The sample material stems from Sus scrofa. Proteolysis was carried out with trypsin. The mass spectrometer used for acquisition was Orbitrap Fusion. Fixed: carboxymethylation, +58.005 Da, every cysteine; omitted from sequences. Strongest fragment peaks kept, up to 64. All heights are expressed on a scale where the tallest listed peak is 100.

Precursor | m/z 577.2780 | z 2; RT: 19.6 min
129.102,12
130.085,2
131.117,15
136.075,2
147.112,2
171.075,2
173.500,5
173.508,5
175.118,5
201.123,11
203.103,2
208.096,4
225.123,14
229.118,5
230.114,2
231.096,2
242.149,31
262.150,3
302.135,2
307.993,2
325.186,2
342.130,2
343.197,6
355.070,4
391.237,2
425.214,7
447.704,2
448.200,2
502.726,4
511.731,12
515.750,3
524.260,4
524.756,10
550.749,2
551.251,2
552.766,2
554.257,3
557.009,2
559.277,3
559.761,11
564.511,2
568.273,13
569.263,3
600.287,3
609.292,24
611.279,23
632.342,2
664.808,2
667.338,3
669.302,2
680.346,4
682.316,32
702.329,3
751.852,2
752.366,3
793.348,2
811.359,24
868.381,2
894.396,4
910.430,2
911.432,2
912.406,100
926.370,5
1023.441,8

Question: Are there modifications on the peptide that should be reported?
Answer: The answer is no.

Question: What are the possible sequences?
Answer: LQTEAGEYSR (prob. 99%)

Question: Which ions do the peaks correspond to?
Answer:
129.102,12 [?]
130.085,2 [?]
131.117,15 [?]
136.075,2 [immonium Y]
147.112,2 [?]
171.075,2 [?]
173.500,5 [?]
173.508,5 [?]
175.118,5 [y1]
201.123,11 [?]
203.103,2 [TE-CO internal]
208.096,4 [?]
225.123,14 [b2-NH3]
229.118,5 [?]
230.114,2 [QT internal]
231.096,2 [TE internal]
242.149,31 [b2]
262.150,3 [y2]
302.135,2 [TEA internal]
307.993,2 [?]
325.186,2 [b3-H2O]
342.130,2 [?]
343.197,6 [b3]
355.070,4 [?]
391.237,2 [?]
425.214,7 [y3]
447.704,2 [y8-H2O++]
448.200,2 [?]
502.726,4 [?]
511.731,12 [y9-H2O++]
515.750,3 [?]
524.260,4 [?]
524.756,10 [?]
550.749,2 [?]
551.251,2 [?]
552.766,2 [?]
554.257,3 [y4]
557.009,2 [?]
559.277,3 [?]
559.761,11 [?]
564.511,2 [?]
568.273,13 [parent-H2O++]
569.263,3 [?]
600.287,3 [?]
609.292,24 [?]
611.279,23 [y5]
632.342,2 [?]
664.808,2 [?]
667.338,3 [?]
669.302,2 [?]
680.346,4 [?]
682.316,32 [y6]
702.329,3 [?]
751.852,2 [?]
752.366,3 [?]
793.348,2 [y7-H2O]
811.359,24 [y7]
868.381,2 [?]
894.396,4 [y8-H2O]
910.430,2 [?]
911.432,2 [?]
912.406,100 [y8]
926.370,5 [?]
1023.441,8 [y9-NH3]

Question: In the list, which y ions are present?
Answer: y1, y2, y3, y4, y5, y6, y7 and y8.

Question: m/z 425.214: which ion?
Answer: The peak at m/z 425.214 is assigned to y3, which represents the last 3 residues (YSR), charge 1+.

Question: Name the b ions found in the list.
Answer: b2 and b3.